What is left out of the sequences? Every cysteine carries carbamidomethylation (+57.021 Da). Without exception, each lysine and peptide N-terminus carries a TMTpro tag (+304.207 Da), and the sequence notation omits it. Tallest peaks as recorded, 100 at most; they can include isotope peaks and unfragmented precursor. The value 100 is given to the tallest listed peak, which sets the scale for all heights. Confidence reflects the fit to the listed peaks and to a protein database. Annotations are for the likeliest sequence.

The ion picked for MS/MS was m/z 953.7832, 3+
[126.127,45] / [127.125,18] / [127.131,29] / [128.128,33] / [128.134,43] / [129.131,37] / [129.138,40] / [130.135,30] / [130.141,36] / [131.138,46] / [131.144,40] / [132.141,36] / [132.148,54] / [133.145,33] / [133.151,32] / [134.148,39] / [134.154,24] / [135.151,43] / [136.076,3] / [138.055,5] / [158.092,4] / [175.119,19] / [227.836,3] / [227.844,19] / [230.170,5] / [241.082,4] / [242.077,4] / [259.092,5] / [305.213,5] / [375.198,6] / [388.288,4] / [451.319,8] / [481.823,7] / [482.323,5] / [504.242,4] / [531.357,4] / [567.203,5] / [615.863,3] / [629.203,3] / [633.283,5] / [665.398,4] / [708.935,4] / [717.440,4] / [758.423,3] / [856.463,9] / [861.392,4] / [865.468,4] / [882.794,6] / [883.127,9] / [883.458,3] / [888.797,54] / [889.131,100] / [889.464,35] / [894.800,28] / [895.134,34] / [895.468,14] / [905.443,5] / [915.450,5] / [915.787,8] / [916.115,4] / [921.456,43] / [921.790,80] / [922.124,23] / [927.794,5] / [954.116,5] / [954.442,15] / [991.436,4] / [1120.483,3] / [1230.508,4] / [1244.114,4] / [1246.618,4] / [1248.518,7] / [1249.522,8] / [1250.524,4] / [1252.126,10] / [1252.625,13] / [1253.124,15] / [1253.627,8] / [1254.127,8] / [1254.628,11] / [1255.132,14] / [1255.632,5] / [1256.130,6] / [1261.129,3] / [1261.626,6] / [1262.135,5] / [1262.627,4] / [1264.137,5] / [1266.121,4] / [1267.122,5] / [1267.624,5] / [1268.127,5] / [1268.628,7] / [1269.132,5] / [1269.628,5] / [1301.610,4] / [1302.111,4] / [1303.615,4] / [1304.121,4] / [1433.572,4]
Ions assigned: y1 +R = 175.119, y3 +AE = 375.198, y4 +E = 504.242, y5 +E = 633.283, y7 +VE = 861.392, y10 +EEE = 1248.518, b5++ = 615.863, b6++ +V = 665.398, y1-NH3 = 158.092, y10-H2O = 1230.508, b3-H3PO4++ = 481.823, b4-H3PO4++ = 531.357, whole tag = 305.213, reporter = 126.127, reporter = 127.125, reporter = 127.131, reporter = 128.128, reporter = 128.134, reporter = 129.131, reporter = 129.138, reporter = 130.135, reporter = 130.141, reporter = 131.138, reporter = 131.144, reporter = 132.141, reporter = 132.148, reporter = 133.145, reporter = 133.151, reporter = 134.148, reporter = 134.154, reporter = 135.151, b3-H3PO4++ 13C = 482.323, y10 13C = 1249.522, y10 13C2 = 1250.524
Best match: KRS(ph)VAVS(ph)DEEEVEEEAER
Match confidence: good
Not ruled out: none
Precursor mass error: +1.6 ppm | Explained intensity: 50% | Protein match: ATPase MORC2 (MORC2, Q9Y6X9) | Protein's organism: Homo sapiens | Neutral mass: 2858.328 Da | Residues the ladder does not order: K1-A5, S7-D8, V12-E13, A16-E17

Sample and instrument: Source organism: Homo sapiens. Sample conditions: method: TMTpro 18-plex, Orbitrap HCD MS2. Digestion was done with trypsin. The data were collected using HCD fragmentation.